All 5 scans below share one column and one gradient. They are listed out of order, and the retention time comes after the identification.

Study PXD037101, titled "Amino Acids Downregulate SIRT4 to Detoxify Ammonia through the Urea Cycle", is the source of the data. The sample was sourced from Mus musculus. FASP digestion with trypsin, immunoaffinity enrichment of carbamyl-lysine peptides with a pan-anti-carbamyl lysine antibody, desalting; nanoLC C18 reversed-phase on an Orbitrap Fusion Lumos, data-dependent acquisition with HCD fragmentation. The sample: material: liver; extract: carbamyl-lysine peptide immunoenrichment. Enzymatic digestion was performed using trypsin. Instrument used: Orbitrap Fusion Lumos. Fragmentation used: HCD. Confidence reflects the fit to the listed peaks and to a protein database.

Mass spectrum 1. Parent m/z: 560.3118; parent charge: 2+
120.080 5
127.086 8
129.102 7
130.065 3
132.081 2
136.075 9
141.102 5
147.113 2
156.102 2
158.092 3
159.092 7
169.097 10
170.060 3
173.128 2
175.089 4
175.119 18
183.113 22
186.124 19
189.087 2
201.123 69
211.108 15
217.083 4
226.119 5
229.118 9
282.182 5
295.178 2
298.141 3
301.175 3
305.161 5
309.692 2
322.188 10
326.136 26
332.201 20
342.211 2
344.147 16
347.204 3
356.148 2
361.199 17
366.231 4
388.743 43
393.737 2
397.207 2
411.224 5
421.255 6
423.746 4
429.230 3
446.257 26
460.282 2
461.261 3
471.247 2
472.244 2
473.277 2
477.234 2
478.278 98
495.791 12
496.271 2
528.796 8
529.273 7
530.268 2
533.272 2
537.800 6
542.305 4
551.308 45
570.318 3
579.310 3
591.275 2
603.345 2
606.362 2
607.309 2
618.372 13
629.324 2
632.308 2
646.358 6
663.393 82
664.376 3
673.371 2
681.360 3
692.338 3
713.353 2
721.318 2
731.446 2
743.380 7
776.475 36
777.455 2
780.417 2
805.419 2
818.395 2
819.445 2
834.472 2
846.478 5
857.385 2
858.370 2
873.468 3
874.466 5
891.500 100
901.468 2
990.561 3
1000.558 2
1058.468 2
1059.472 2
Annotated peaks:
891.500	y7
478.278	y4
663.393	y5
201.123	a2
551.308	precursor-H2O(2+)
388.743	y6(2+)
776.475	y6
446.257	y7(2+)
326.136	b3-H2O
332.201	y5(2+)
175.119	y1
344.147	b3
211.108	b2-H2O
495.791	y8(2+)
322.188	y2
229.118	b2
421.255	y3
120.080	Imm-F
305.161	y2-NH3
681.360	b6-H2O
158.092	y1-NH3
342.211	int K(+57.02)GV
Peptide matches: {"EVDIK(+57.02)GVFR": "90%"}
Elution time: 32.8 minutes

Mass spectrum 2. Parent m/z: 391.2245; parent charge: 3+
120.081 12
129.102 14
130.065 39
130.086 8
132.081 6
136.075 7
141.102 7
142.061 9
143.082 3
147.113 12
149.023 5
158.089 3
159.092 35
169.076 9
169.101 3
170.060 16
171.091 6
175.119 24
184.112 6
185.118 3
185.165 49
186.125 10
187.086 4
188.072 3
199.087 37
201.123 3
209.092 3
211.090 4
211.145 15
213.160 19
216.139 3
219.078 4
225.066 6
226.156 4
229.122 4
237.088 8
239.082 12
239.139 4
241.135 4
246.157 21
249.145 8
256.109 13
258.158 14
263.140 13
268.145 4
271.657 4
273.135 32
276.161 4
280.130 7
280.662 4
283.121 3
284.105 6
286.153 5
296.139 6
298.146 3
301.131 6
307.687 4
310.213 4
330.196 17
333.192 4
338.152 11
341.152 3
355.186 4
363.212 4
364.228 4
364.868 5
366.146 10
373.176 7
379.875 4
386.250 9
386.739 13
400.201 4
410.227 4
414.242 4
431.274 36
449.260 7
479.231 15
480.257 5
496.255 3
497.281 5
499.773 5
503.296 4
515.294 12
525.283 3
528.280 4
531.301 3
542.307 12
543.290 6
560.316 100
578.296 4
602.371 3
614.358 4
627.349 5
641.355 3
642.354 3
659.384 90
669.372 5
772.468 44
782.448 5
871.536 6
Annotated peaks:
560.316	y4
659.384	y5
185.165	int VL-CO
772.468	y6
431.274	y3
159.092	Imm-W
273.135	a2
175.119	y1
246.157	y2
213.160	int VL
330.196	y5(2+)
386.739	y6(2+)
542.307	y4-H2O
301.131	b2
284.105	b2-NH3
871.536	y7
543.290	y4-NH3
286.153	int WV
414.242	y3-NH3
271.657	y4-H2O(2+)
280.662	y4(2+)
400.201	b3
642.354	y5-NH3
496.255	b4-NH3
216.139	y3(2+)
283.121	b2-H2O
Peptide matches: {"NWVLVEK(+57.02)AR": "90%"}
Elution time: 29.3 minutes

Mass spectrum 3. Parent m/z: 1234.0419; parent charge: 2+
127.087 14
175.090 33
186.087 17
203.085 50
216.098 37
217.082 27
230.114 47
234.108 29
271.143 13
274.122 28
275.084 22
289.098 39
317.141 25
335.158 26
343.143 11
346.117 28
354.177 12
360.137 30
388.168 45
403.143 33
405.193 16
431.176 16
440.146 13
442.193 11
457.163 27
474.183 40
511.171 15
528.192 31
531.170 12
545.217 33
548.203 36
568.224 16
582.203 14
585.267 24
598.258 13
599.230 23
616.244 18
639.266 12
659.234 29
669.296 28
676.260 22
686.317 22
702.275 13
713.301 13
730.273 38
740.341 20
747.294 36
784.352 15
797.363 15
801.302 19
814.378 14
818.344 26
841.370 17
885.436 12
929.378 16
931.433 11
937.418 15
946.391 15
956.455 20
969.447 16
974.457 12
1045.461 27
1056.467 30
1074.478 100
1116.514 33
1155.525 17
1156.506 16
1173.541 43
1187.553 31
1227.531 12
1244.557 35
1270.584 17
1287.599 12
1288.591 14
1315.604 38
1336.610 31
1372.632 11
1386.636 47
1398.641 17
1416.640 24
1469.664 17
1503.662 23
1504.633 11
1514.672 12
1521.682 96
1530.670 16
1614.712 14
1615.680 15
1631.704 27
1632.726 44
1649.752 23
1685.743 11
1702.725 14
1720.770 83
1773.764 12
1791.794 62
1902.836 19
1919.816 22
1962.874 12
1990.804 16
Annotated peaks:
1074.478	y12
1521.682	y16
1720.770	y18
1791.794	y19
203.085	b2
230.114	int TQ
388.168	b4
1632.726	y17-NH3
1173.541	y13
289.098	int C(+57.02)Q
730.273	b7-NH3
216.098	y2-H2O
548.203	b5
747.294	b7
403.143	int NC(+57.02)Q
175.090	a2
1336.610	y14
1056.467	y12-H2O
659.234	b6-NH3
234.108	y2
346.117	int ANC(+57.02)
274.122	b3
1631.704	b15
217.082	y2-NH3
818.344	b8
335.158	y3
317.141	y3-H2O
1649.752	y17
1503.662	y16-H2O
1919.816	b19
676.260	b6
801.302	b8-NH3
1902.836	y20-NH3
186.087	int AN
1155.525	y13-H2O
1530.670	b14
1156.506	y13-NH3
929.378	b9-NH3
937.418	y11
946.391	b9
531.170	b5-NH3
Peptide matches: {"AMANC(+57.02)QAAQGQYVHTGSSGAAATQS": "99%"}
Elution time: 25.5 minutes

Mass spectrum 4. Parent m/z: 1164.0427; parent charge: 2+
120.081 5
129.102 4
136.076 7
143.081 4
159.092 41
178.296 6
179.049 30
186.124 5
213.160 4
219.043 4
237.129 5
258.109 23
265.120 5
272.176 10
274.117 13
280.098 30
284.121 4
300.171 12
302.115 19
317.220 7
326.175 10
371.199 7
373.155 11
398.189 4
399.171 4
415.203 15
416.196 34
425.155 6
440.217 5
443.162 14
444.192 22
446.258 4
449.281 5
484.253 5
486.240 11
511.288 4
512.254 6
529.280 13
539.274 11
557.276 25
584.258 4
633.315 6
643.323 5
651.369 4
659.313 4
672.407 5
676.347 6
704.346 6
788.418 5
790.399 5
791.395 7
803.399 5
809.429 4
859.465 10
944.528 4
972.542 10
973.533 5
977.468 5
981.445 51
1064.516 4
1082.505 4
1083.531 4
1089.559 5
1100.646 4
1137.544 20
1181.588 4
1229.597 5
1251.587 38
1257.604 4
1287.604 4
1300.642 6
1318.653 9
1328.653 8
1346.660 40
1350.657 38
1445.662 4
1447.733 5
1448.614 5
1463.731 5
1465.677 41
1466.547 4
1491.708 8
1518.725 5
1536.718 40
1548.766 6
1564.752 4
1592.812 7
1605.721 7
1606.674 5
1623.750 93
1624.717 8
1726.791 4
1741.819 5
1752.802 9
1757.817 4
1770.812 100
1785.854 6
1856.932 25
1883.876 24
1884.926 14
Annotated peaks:
1770.812	y16
1623.750	y15
981.445	y9
1465.677	y13
159.092	Imm-W
1536.718	y14
1346.660	b12
1350.657	y12
1251.587	y11
416.196	a4
179.049	y1
280.098	y2
557.276	b5
1856.932	a18
1883.876	y17
258.109	b3
444.192	b4
1137.544	y10
302.115	int DW
415.203	int DWL
1884.926	b18
443.162	y3
529.280	a5
300.171	int WL
373.155	int ADW
486.240	int ADWL
539.274	b5-H2O
272.176	int WL-CO
1318.653	a12
1752.802	y16-H2O
1328.653	b12-H2O
1605.721	y15-H2O
136.076	Imm-Y
1785.854	b17
704.346	b6
676.347	a6
425.155	y3-H2O
1518.725	y14-H2O
265.120	int YT
790.399	b15-H2O(2+)
440.217	int PPGST
120.081	Imm-F
143.081	b2
Peptide matches: {"AADWLFSADVNRPPGSTVYTC(+57.02)": "99%"}
Elution time: 49.5 minutes

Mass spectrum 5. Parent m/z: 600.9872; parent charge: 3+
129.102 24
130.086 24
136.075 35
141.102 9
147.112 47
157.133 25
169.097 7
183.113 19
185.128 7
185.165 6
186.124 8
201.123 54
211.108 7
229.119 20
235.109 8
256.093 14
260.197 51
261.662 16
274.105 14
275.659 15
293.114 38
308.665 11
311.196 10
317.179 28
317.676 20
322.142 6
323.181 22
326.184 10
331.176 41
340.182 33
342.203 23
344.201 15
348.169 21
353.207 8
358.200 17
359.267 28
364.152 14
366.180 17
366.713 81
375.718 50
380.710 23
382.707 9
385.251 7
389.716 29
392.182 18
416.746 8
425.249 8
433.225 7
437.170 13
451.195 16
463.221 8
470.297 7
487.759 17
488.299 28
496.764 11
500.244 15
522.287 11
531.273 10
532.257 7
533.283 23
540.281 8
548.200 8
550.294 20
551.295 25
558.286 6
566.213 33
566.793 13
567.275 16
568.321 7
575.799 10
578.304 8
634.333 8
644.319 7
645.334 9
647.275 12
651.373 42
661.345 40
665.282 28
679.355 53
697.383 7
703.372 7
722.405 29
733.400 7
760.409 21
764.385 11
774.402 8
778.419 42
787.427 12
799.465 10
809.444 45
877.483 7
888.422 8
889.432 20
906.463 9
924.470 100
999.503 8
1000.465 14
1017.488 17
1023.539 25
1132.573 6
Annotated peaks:
924.470	y8
201.123	a2
679.355	b5
260.197	y2
147.112	y1
809.444	y7
651.373	y5
778.419	b6
331.176	b5-H2O(2+)
661.345	b5-H2O
293.114	int YE
136.075	Imm-Y
340.182	b5(2+)
389.716	b6(2+)
722.405	y6
359.267	y3
1023.539	y9
551.295	b4
130.086	y1-NH3
129.102	y1-H2O
533.283	b4-H2O
342.203	int EVI
380.710	b6-H2O(2+)
323.181	int HK(+57.02)
348.169	b3-H2O
760.409	b6-H2O
317.676	y5-NH3(2+)
229.119	b2
392.182	int YEV
366.180	b3
487.759	b8-H2O(2+)
364.152	int AYE
274.105	int DSA
256.093	int DSA-H2O
437.170	int DSAY
566.793	b10-H2O(2+)
496.764	b8(2+)
575.799	b10(2+)
531.273	b9-H2O(2+)
906.463	y8-H2O
540.281	b9(2+)
463.221	int AYEV
235.109	int AY
211.108	b2-H2O
470.297	y4-H2O
877.483	b7
322.142	int SAY
1132.573	b10-H2O
Peptide matches: {"EVHK(+57.02)QVVDSAYEVIK": "90%"}
Elution time: 29.3 minutes